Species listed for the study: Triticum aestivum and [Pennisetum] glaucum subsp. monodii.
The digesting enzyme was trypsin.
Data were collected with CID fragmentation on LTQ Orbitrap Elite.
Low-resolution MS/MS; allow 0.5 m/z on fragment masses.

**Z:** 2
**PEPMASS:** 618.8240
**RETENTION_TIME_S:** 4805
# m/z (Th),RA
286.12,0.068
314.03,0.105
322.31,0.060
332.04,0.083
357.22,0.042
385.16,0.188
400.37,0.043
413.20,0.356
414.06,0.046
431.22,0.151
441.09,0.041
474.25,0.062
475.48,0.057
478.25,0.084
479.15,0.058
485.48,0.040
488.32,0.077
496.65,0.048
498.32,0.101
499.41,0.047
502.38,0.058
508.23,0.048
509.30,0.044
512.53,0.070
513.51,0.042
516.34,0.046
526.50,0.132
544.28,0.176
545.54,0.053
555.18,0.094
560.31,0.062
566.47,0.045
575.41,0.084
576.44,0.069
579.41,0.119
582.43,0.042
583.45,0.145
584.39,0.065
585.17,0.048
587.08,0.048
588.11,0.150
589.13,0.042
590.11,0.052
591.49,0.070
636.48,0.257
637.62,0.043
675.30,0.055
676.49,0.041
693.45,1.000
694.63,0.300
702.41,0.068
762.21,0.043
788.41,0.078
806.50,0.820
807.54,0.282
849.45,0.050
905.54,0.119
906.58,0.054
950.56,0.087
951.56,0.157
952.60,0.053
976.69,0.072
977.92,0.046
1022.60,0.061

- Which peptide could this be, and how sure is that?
  EMAVIGGTGVFR (99%)

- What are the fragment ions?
  b3-H2O 314.03; y2 322.31; b3 332.04; b4-H2O 413.20; b4-H2O isotope 414.06; b4 431.22; y4 478.25; a5 516.34; b5-H2O 526.50; b5 544.28; y5 579.41; b6-H2O 583.45; b6-H2O isotope 584.39; y6 636.48; y6 isotope 637.62; y7-H2O 675.30; y7 693.45; y7 isotope 694.63; y8 806.50; y8 isotope 807.54; y9 905.54; y9 isotope 906.58; y10 976.69

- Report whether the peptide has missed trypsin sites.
  There are none.